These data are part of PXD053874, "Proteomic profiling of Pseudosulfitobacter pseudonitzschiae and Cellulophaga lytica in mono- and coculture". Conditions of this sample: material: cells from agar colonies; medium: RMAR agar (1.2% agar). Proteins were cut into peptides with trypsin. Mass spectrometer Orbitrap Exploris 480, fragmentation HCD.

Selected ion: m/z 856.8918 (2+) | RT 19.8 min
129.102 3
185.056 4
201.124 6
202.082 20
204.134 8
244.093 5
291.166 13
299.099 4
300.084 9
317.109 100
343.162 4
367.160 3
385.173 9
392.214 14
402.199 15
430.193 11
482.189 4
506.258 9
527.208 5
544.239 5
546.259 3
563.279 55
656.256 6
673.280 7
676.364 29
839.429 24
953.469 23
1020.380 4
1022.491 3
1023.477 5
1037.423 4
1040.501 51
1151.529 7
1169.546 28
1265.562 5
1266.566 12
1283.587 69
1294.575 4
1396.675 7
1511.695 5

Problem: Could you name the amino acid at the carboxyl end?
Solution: Lysine, K.

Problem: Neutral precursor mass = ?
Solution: Subtract 1.00728 from the m/z and multiply the result by 2: 1711.769 Da.

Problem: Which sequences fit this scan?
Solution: SNDINESNYLGNTSGK
Match probability: 99%
Other contenders: -

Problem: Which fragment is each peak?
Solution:
mz,ion
204.134,y2
291.166,y3
392.214,y4
506.258,y5
563.279,y6
676.364,y7
839.429,y8
953.469,y9
1040.501,y10
1169.546,y11
1283.587,y12
1396.675,y13
1511.695,y14
202.082,b2
317.109,b3
430.193,b4
544.239,b5
673.280,b6
1037.423,b9
129.102,y1-H2O
1022.491,y10-H2O
1023.477,y10-NH3
1151.529,y11-H2O
1266.566,y12-NH3
185.056,b2-NH3
299.099,b3-H2O
300.084,b3-NH3
527.208,b5-NH3
656.256,b6-NH3
402.199,a4
244.093,NE internal
343.162,NDI internal

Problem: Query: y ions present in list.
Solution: y2, y3, y4, y5, y6, y7, y8, y9, y10, y11, y12, y13 and y14.

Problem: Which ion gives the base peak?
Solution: The signal at m/z 317.109 corresponds to b3, namely the first 3 residues (SND), charge 1+.